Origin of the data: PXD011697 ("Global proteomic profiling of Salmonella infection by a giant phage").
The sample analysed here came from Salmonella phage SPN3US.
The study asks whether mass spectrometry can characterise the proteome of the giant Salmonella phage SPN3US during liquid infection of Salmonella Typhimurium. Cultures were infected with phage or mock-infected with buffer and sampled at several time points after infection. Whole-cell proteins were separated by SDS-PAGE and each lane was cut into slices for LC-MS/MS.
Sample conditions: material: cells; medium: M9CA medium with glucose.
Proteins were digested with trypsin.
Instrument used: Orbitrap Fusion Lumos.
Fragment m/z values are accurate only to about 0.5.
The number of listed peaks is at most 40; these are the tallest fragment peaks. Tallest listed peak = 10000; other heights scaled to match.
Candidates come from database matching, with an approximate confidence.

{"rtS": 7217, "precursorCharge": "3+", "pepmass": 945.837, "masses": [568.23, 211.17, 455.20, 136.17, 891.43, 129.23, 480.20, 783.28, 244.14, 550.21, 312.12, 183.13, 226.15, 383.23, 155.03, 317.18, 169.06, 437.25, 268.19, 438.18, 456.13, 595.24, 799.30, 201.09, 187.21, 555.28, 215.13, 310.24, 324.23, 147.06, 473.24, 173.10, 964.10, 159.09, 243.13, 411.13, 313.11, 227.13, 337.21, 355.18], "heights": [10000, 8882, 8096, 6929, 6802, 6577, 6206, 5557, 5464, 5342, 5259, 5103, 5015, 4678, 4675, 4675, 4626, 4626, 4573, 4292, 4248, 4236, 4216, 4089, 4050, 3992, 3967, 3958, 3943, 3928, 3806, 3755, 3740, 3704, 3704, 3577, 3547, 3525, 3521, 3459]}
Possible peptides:
1. AATAGTIPLIPGISTVSELM[Oxidation]LGMDYGLK [0.65]
2. AATAGTIPLIPGISTVSELMLGM[Oxidation]DYGLK [0.25]
Annotated peaks, assuming the first:
147.06 → y1 +K
317.18 → y3 +GL
480.20 → y4 +Y
595.24 → y5 +D
783.28 → y7 +GM
964.10 → y18++
244.14 → b3 +AAT
473.24 → b6 +AGT
568.23 → b7-H2O
891.43 → b10-H2O
455.20 → b6-H2O or b10++
136.17 → immonium Y